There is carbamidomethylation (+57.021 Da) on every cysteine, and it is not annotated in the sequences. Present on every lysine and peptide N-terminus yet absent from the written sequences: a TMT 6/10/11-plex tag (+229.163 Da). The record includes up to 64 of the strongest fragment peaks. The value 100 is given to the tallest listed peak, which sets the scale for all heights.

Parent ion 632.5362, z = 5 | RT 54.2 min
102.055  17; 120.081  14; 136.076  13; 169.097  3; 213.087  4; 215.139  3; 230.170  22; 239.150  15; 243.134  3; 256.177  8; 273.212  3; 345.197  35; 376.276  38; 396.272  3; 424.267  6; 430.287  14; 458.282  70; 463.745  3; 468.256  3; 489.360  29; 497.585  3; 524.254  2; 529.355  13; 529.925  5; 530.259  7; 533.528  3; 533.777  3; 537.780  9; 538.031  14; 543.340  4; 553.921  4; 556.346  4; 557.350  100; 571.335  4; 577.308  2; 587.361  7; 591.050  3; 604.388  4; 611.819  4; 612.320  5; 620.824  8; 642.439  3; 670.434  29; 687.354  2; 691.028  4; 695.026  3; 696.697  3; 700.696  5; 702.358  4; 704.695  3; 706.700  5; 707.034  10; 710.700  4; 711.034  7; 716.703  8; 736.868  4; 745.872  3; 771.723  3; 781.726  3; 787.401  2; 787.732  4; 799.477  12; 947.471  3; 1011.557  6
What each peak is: y1 +K (376.276), y2 +L (489.360), y6²⁺ (463.745), y8²⁺ +VQ (577.308), y9²⁺ +S (620.824), y10²⁺ +Y (702.358), y11²⁺ +S (745.872), y17³⁺ (716.703), y19³⁺ +PD (787.401), b1 +D (345.197), b2 +L (458.282), b3 +V (557.350), b4 +I (670.434), b5 +E (799.477), b7 +PD (1011.557), y9-H2O²⁺ (611.819), y11-H2O²⁺ (736.868), a2 (430.287), a3 (529.355), a4 (642.439), internal-PA (169.097), internal-PD (213.087), internal-IE-CO (215.139), internal-IE (243.134), internal-VR (256.177), internal-VRPA (424.267), internal-PDVR (468.256), immonium E (102.055), immonium F (120.081), immonium Y (136.076), whole tag (230.170), y9-H2O²⁺ isotope (612.320), y19³⁺ isotope (787.732)
Possible identities:
- DLVIEPDVRPAFSSYSVQVGQDLK + a calcium ion in place of two protons (+37.947 Da) (site open) - fairly confident

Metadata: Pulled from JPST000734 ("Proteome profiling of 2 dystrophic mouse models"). Sampled organism(s): Mus musculus. Conditions of this sample: strain: C57BL/6 background; material: tibialis anterior muscle; health: mixed: healthy and Duchenne muscular dystrophy models; multiplexed genotypes: wild type, mdx, mdx52 (3 mice each); fraction: IEF fraction 28. Digested with trypsin. Precursors were fragmented using HCD; instrument: Q Exactive.